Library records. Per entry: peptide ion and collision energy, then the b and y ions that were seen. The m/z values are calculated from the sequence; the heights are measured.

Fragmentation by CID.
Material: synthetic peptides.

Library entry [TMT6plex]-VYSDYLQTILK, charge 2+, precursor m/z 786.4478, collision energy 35
260.197 13 y2
301.697 1 y5++
329.239 13 b1
373.281 7 y3
439.771 1 y7++
474.329 14 y4
492.302 11 b2
579.334 6 b3
602.387 9 y5
622.332 3 y10++
694.361 76 b4
715.471 6 y6
857.424 100 b5
878.535 30 y7
970.508 99 b6
993.562 3 y8
1080.594 7 y9
1098.567 43 b7
1199.615 30 b8
1243.657 17 y10
1312.699 16 b9
1425.783 14 b10

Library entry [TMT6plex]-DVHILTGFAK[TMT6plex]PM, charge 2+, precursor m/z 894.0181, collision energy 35
345.197 17 b1
444.266 13 b2
581.324 33 b3
604.369 5 y3
672.389 1 y10++
675.406 9 y4
694.409 35 b4
770.966 100 b10++
807.493 22 b5
819.493 9 b11++
822.474 7 y5
879.496 13 y6
908.540 6 b6
965.562 5 b7
980.544 25 y7
1093.628 38 y8
1112.630 9 b8
1183.667 9 b9
1206.712 14 y9
1343.771 12 y10
1442.839 7 y11
1540.925 2 b10

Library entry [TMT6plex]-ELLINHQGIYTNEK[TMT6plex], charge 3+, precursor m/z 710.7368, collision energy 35
359.213 4 b1
376.276 16 y1
472.297 6 b2
475.287 31 b6++
505.318 13 y2
539.316 56 b7++
567.827 100 b8++
585.381 18 b3
591.322 9 y8++
619.361 30 y3
624.369 98 b9++
659.851 16 y9++
698.465 17 b4
716.873 2 y10++
720.409 42 y4
756.425 7 b11++
773.415 2 y11++
812.508 47 b5
813.446 30 b12++
829.957 2 y12++
877.967 19 b13++
883.472 91 y5
886.499 4 y13++
949.567 26 b6
996.556 13 y6
1053.578 58 y7
1077.625 2 b7
1181.636 7 y8
1247.731 1 b9

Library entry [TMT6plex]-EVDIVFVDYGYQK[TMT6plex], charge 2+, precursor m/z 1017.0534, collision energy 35
359.213 13 b1
376.276 9 y1
458.281 9 b2
501.758 2 y6++
504.334 9 y2
573.308 100 b3
667.398 7 y3
686.392 43 b4
724.419 21 y4
785.461 55 b5
887.482 96 y5
932.529 39 b6
1002.509 24 y6
1031.597 15 b7
1101.578 27 y7
1146.624 60 b8
1248.646 56 y8
1309.688 8 b9
1347.715 31 y9
1366.709 4 b10
1460.799 37 y10
1529.773 4 b11
1575.826 11 y11
1657.831 5 b12
1674.894 7 y12

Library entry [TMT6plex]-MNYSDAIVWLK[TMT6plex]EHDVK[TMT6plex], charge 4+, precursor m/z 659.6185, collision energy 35
243.148 2 y4+++
286.162 1 y5+++
361.211 1 b1
364.219 6 y4++
376.276 21 y1
405.248 3 y6+++
428.740 3 y5++
442.943 5 y7+++
475.344 36 y2
504.969 21 y8+++
537.992 25 y9+++
575.687 8 y10+++
590.371 29 y3
599.366 14 y11+++
607.369 46 y6++
637.708 3 y12+++
638.317 55 b3
666.719 2 y13+++
682.701 7 b13+++
721.073 22 y14+++
725.349 3 b4
727.430 15 y4
754.066 9 b15+++
756.951 100 y8++
759.088 4 y15+++
806.485 67 y9++
840.376 21 b5
856.473 9 y5
863.027 10 y10++
890.497 9 b11++
898.545 4 y11++
911.413 47 b6
955.018 18 b12++
956.059 5 y12++
999.575 1 y13++
1023.548 2 b13++
1024.497 20 b7
1081.107 1 y14++
1123.566 13 b8
1138.128 2 y15++

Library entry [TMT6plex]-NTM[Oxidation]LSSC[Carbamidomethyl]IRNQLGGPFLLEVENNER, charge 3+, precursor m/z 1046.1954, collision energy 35
532.247 50 y4
760.358 50 y6
889.401 50 y7
993.014 100 y17++
1002.485 50 y8
1011.509 100 b16++
1173.087 25 y20++
1189.114 50 b19++
1216.603 25 y21++
1273.145 50 y22++
1303.169 50 b21++
1473.733 50 y13
1481.734 50 b24++

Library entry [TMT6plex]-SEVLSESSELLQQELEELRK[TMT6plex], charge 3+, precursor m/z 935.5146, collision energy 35
317.202 14 b1
323.234 17 y3++
376.276 38 y1
387.755 36 y4++
446.245 76 b2
452.277 2 y5++
508.819 40 y6++
532.377 14 y2
545.313 62 b3
573.340 10 y7++
637.369 17 y8++
645.461 31 y3
658.397 100 b4
701.399 24 y9++
745.429 36 b5
757.941 17 y10++
774.503 19 y4
814.483 79 y11++
874.472 71 b6
879.004 12 y12++
903.546 40 y5
922.520 14 y13++
961.504 31 b7
966.036 83 y14++
1016.630 29 y6
1030.557 52 y15++
1048.536 10 b8
1074.073 98 y16++
1130.615 88 y17++
1145.673 33 y7
1177.579 64 b9
1180.150 93 y18++
1215.134 48 b19++
1244.671 38 y19++
1273.731 38 y8
1290.663 60 b10
1401.790 29 y9
1403.747 43 b11
1514.874 21 y10
1531.805 19 b12
1627.958 5 y11
1659.864 2 b13
1757.001 5 y12
1788.906 10 b14
1901.990 5 b15
1931.065 2 y14

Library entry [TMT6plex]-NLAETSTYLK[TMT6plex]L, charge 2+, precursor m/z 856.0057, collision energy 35
344.213 12 b1
457.297 11 b2
489.360 11 y2
527.821 1 y7++
528.334 10 b3
602.444 11 y3
627.861 5 y9++
657.377 22 b4
684.403 2 y10++
758.425 17 b5
765.507 7 y4
790.458 100 b10++
845.457 1 b6
866.555 5 y5
946.504 5 b7
953.587 10 y6
1054.635 18 y7
1109.568 5 b8
1183.677 12 y8
1222.652 8 b9
1254.714 16 y9
1367.798 7 y10

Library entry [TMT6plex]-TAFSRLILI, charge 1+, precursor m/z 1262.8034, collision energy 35
402.255 6 b2
549.323 19 b3
627.455 5 y5
636.355 10 b4
714.487 5 y6
792.457 41 b5
861.556 9 y7
905.541 15 b6
932.593 15 y8
1018.625 38 b7
1131.709 100 b8

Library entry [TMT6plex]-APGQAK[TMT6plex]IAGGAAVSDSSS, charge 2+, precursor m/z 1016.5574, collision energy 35
301.207 5 b1
581.241 1 y6
583.340 3 b4
626.893 4 b9++
652.278 2 y7
654.377 4 b5
655.403 10 b10++
690.922 26 b11++
725.391 2 y14++
726.440 27 b12++
775.975 37 b13++
780.337 2 y9
789.420 1 y15++
817.931 1 y16++
819.491 11 b14++
837.358 3 y10
866.457 13 y17++
877.004 100 b15++
908.396 4 y11
920.520 15 b16++
964.036 26 b17++
1124.719 10 b7
1195.756 9 b8
1252.778 3 b9
1309.799 2 b10
1378.738 2 y13
1380.836 3 b11
1449.775 2 y14
1451.873 3 b12
1550.942 1 b13
1731.907 14 y17

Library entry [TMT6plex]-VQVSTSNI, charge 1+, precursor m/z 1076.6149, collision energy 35
329.239 11 b1
457.297 72 b2
521.257 1 y5
556.366 62 b3
620.325 2 y6
643.398 53 b4
744.445 49 b5
748.384 9 y7
831.477 53 b6
945.520 100 b7

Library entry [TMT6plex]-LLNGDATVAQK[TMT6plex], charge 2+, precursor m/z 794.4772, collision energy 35
343.254 26 b1
376.276 32 y1
456.338 21 b2
504.334 17 y2
570.381 18 b3
575.371 44 y3
627.403 7 b4
674.440 16 y4
742.430 100 b5
775.488 15 y5
813.467 10 b6
846.525 86 y6
914.514 17 b7
961.552 9 y7
1013.583 21 b8
1018.573 24 y8
1084.620 20 b9
1132.616 36 y9
1212.679 23 b10
1245.700 36 y10

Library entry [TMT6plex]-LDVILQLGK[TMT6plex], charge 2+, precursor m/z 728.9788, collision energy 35
343.254 14 b1
376.276 24 y1
433.297 45 y2
450.808 58 y6++
458.281 100 b2
500.342 2 y7++
546.381 40 y3
557.350 51 b3
670.434 62 b4
674.440 40 y4
783.518 44 b5
787.524 62 y5
900.608 44 y6
911.576 46 b6
999.676 61 y7
1024.660 28 b7
1081.682 14 b8
1114.703 27 y8